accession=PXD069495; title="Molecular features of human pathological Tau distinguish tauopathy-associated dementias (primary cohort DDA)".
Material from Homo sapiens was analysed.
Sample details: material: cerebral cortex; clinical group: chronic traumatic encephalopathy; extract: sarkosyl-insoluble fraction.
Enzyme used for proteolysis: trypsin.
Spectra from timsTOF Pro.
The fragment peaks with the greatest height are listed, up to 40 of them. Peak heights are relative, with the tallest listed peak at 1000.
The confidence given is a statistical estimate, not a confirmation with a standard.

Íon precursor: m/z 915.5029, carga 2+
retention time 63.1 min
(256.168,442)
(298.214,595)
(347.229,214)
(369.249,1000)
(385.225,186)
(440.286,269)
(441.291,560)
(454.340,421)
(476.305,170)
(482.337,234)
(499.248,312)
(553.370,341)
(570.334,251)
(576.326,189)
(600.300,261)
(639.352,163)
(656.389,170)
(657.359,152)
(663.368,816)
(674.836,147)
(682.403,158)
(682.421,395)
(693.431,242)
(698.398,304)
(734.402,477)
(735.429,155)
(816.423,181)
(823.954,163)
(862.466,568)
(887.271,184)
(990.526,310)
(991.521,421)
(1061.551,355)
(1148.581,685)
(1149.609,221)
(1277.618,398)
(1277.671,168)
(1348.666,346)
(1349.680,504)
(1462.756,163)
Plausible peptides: {"LALALAESAQQASTQSLK": 0.99}
Modified residues: none
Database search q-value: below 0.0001
Source protein: Rho GTPase-activating protein 32 (ARHGAP32, A7KAX9)
Taxon: Homo sapiens
Observed mass: 1828.991 Da
Peaks accounted for:
  256.168 int. ALA
  298.214 b3
  347.229 y3
  369.249 b4
  454.340 a5
  482.337 b5
  553.370 b6
  576.326 y5
  663.368 y6
  674.836 y13++
  682.421 b7
  734.402 y7
  862.466 y8
  990.526 y9
  1061.551 y10
  1148.581 y11
  1149.609 b12-H2O
  1277.618 y12
  1348.666 y13
  1349.680 y13 iso1